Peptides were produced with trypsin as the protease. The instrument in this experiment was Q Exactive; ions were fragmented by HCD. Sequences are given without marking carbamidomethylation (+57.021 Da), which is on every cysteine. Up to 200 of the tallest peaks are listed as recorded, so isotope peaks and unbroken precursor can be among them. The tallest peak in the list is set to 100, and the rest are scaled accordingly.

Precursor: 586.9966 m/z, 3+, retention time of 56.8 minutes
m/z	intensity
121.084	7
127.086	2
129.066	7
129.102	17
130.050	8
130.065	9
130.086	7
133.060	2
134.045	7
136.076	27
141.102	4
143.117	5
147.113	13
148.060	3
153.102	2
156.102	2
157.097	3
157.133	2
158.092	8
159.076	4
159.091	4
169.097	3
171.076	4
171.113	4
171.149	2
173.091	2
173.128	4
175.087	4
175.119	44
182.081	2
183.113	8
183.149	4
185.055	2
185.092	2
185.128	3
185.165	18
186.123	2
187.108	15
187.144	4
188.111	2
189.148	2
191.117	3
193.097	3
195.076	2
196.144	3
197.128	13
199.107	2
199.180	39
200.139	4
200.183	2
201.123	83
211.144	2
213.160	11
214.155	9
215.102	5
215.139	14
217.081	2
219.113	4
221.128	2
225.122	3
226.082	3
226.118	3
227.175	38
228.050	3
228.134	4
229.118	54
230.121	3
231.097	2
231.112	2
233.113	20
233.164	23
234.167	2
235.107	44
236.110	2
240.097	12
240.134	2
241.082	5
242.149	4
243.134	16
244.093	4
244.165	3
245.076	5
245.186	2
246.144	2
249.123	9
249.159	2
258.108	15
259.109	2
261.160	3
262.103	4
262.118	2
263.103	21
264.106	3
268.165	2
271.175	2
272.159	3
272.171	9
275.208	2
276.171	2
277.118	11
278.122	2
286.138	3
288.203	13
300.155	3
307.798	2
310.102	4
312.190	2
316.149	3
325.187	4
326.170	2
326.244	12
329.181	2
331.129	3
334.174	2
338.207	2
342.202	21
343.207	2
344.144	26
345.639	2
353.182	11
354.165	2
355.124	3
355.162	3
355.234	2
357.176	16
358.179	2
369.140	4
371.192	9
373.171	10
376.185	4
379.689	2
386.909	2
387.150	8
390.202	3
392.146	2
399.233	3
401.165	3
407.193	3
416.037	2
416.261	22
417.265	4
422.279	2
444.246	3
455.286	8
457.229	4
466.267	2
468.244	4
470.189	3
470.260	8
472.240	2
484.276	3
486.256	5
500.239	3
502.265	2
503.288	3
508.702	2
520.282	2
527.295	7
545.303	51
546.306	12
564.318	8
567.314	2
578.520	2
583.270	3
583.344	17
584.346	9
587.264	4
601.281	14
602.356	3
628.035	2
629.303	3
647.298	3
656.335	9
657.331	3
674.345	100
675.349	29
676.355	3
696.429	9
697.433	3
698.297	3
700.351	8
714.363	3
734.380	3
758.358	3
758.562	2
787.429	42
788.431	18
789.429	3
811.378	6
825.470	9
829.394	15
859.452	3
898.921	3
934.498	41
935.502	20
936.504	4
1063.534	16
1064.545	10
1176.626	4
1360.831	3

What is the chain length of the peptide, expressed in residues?
The peptide is 14 residues long.

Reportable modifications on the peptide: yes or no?
No, none to report.

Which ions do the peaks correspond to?
| m/z | ion |
|---|---|
| 175.119 | y1 +R |
| 288.203 | y2 +L |
| 564.318 | y4 +EF |
| 1176.626 | y9 |
| 227.175 | b2 +II |
| 342.202 | b3 +D |
| 470.260 | b4 +Q |
| 583.344 | b5 +L |
| 696.429 | b6 +L |
| 825.470 | b7 +E |
| 158.092 | y1-17 |
| 271.175 | y2-17 |
| 546.306 | y4-18 |
| 199.180 | a2 |
| 355.234 | QLL internal |
| 357.176 | IDQ internal |
| 390.202 | EFL internal |
| 484.276 | QLLE internal |
| 200.183 | a2+i |
| 343.207 | b3+i |
| 358.179 | IDQ internal+i |
| 584.346 | b5+i |
| 697.433 | b6+i |

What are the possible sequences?
IIDQLLEKNQEFLR, 0.99

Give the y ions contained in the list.
y1, y2, y4 and y9.

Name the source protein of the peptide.
Carbonic anhydrase (HA285_00430, A0A7J4MTK7, Methanothermobacter thermautotrophicus), residues 2 to 15.

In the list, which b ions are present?
b2, b3, b4, b5, b6 and b7.

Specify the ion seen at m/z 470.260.
The ion b4 gives the peak at m/z 470.260; it corresponds to the first 4 residues (IIDQ), charge 1+.